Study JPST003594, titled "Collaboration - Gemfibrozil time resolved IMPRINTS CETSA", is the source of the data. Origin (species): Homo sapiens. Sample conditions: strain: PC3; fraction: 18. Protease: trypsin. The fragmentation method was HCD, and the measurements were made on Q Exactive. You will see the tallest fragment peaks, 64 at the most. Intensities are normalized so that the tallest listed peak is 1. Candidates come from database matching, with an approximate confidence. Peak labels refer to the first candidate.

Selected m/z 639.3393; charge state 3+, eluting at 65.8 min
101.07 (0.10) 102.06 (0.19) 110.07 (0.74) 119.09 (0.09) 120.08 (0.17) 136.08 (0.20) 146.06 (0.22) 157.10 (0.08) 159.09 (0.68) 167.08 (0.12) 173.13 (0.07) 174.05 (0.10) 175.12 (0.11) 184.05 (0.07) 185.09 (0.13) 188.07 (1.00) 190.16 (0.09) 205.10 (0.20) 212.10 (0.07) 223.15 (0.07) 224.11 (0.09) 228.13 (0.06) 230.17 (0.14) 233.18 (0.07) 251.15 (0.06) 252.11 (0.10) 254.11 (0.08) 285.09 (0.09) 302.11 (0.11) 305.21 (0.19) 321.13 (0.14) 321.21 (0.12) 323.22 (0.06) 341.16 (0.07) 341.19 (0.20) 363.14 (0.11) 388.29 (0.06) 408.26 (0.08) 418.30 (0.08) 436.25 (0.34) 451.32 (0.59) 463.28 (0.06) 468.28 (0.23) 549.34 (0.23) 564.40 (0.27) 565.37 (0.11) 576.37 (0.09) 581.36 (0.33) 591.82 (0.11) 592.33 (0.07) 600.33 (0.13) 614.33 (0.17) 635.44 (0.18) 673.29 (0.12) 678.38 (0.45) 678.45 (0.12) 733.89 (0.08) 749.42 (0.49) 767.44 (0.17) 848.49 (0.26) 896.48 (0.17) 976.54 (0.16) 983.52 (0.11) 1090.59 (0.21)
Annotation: {"imm. H": 110.07, "imm. W": 159.09, "b4": 749.42, "b3": 678.38, "b1": 436.25, "b5": 848.49, "b2": 549.34, "b7": 1090.59, "y1": 205.10, "intact tag": 305.21, "imm. E": 102.06, "b8++": 614.33, "b6": 976.54, "y2-NH3": 302.11, "imm. Q": 101.07, "a1": 408.26, "b11-H2O++": 733.89}
Putative peptide: (tmtpro)-MIEAVQNHIGSLNW (very strong, 99%)
Elemental formula: C79[13C]7H135N21[15N]2O24S | Matched intensity: 40% | Backbone bonds with an ion: 9 of 13 | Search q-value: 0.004 | Organism: Homo sapiens | Precursor neutral mass: 1914.996 Da | Termini: one end was not made by the enzyme